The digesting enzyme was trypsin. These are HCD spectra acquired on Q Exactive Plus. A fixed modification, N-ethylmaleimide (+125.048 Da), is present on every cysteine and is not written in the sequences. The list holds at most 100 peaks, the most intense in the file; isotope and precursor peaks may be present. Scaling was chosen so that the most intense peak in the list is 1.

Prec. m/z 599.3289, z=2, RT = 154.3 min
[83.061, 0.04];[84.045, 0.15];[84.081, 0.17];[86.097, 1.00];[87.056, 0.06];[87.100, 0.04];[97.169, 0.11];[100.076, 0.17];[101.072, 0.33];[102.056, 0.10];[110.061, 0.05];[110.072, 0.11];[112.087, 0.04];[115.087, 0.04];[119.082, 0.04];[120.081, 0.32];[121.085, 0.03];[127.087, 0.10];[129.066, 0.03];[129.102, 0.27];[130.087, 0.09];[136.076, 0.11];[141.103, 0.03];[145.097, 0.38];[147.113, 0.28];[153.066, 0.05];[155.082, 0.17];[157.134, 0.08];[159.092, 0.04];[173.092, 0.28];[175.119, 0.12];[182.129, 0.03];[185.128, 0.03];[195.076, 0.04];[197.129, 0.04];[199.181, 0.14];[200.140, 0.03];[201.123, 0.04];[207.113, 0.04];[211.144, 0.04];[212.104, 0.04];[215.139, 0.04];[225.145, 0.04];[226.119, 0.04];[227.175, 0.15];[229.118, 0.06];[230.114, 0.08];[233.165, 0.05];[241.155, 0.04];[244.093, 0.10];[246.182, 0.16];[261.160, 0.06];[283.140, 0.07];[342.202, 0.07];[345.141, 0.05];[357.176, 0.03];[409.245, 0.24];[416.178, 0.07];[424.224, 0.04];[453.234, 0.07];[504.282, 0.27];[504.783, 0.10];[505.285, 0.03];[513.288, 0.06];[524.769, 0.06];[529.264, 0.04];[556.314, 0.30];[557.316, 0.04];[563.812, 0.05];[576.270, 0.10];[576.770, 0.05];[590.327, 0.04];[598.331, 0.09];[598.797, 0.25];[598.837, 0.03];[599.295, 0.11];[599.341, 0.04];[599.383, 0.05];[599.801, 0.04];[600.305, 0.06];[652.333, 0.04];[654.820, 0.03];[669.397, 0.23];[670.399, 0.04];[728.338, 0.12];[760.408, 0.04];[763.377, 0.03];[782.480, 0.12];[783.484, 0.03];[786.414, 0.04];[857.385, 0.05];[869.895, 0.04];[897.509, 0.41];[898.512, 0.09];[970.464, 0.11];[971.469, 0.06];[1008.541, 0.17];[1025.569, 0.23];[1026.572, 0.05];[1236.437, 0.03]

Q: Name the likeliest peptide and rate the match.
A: ATQDLLFYVK
Confidence: 99%
Alternative assignments: -

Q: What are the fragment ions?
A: Q-NH3 immonium at 84.045; K-NH3 immonium at 84.081; L/I immonium at 86.097; L/I immonium 13C at 87.100; Q immonium at 101.072; F immonium at 120.081; F immonium 13C at 121.085; y(1)-H2O+ at 129.102; y(1)-NH3+ at 130.087; Y immonium at 136.076; a(2)+ at 145.097; y(1)+ at 147.113; b(2)-H2O+ at 155.082; b(2)+ at 173.092; internal LL-CO at 199.181; internal DL-CO at 201.123; internal TQ-H2O at 212.104; internal LL at 227.175; internal DL at 229.118; internal TQ at 230.114; internal LF-CO at 233.165; internal QD at 244.093; y(2)+ at 246.182; internal LF at 261.160; b(3)-H2O+ at 283.140; internal DLL at 342.202; internal TQD at 345.141; internal QDL at 357.176; y(3)+ at 409.245; b(4)+ at 416.178; internal LFY at 424.224; y(8)-H2O++ at 504.282; y(8)-H2O++ 13C at 504.783; y(8)-H2O++ 13C2 at 505.285; y(8)++ at 513.288; b(5)+ at 529.264; y(4)+ at 556.314; y(4)+ 13C at 557.316; y(9)++ at 563.812; precursor-H2O++ at 590.327; y(5)+ at 669.397; y(5)+ 13C at 670.399; y(6)+ at 782.480; y(6)+ 13C at 783.484; y(7)+ at 897.509; y(7)+ 13C at 898.512; y(8)-NH3+ at 1008.541; y(8)+ at 1025.569; y(8)+ 13C at 1026.572

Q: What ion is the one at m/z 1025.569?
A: Peak at m/z 1025.569, assigned y(8)+: the last 8 residues (QDLLFYVK), charge 1+.

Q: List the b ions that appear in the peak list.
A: b2, b4 and b5.

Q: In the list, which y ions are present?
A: y1, y2, y3, y4, y5, y6, y7, y8 and y9.